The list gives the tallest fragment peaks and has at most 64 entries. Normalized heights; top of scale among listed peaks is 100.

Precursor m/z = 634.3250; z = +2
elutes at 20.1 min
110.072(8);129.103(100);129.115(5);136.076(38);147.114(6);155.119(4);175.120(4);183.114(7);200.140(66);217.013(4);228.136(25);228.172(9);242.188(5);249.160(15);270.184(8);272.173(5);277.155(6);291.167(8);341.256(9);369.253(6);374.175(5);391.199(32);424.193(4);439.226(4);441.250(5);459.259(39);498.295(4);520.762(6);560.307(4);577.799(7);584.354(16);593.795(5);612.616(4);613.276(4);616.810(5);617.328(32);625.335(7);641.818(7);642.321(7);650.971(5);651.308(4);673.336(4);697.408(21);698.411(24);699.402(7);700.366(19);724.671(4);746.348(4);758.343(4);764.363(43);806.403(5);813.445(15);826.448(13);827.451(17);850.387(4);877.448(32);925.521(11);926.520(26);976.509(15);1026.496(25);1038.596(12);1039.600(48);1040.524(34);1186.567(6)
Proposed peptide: NLYIM[Oxidation]GTPASGK (confidence 0.99)
Modifications: oxidation on M5
Elemental formula: C55H90N14O18S
Calculated monoisotopic mass: 1266.6278 Da
Mass error: +6.0 ppm
Bonds covered: 8 of 11
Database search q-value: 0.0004
Protein match: DRTGG domain-containing protein (SAMN02745219_01242, A0A1M6EMC6)
Residues: 3-14
Order not shown by the fragments: N1-L2, P8-A9, S10-G11
Ion assignments: 147.114 (y1); 291.167 (y3); 459.259 (y5); 560.307 (y6); 617.328 (y7); 764.363 (y8); 877.448 (y9); 439.226 (y9^2); 520.762 (y10^2); 228.136 (b2); 391.199 (b3); 129.103 (y1-H2O); 441.250 (y5-H2O); 700.366 (y8-CH4SO); 746.348 (y8-H2O); 813.445 (y9-CH4SO); 976.509 (y10-CH4SO); 374.175 (b3-NH3); 200.140 (a2); 249.160 (int(LY-CO)); 277.155 (int(LY)); 424.193 (int(YIM[Oxidation])); 136.076 (imm(Y))

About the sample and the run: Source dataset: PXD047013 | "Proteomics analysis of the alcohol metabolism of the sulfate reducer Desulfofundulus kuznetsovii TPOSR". Taxonomy: Desulfofundulus sp. TPOSR. Recorded for this sample: strain: TPOSR (DSM 110707); genome: GCF_011393055.1; material: cells; treatment: lactate (20 mM) as electron donor; time: mid-exponential phase. The peptides result from digestion with trypsin. Mass spectrometer Orbitrap Exploris 480, fragmentation HCD.